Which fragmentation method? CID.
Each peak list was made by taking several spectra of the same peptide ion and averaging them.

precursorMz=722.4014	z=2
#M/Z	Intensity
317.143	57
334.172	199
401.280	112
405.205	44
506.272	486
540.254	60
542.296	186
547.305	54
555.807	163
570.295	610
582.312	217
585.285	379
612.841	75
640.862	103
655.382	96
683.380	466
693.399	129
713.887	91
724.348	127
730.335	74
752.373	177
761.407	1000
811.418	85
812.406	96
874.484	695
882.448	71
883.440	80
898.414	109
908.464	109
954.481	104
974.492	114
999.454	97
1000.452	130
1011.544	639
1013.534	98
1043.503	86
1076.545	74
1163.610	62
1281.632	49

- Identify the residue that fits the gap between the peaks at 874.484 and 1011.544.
  For a gap of 137.060, the match is histidine (H), with residue mass 137.059.

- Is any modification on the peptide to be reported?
  No, none.

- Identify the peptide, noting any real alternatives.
  YGLVHISTGDLLR, probability 99%

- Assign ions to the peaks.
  {"761.407": "y7", "874.484": "y8", "1011.544": "y9", "570.295": "b5", "506.272": "y9(2+)", "683.380": "b6", "334.172": "b3", "542.296": "a5", "555.807": "y10(2+)", "401.280": "y3", "640.862": "y12(2+)", "655.382": "a6", "713.887": "precursor-NH3(2+)", "1043.503": "b10", "547.305": "y10-NH3(2+)"}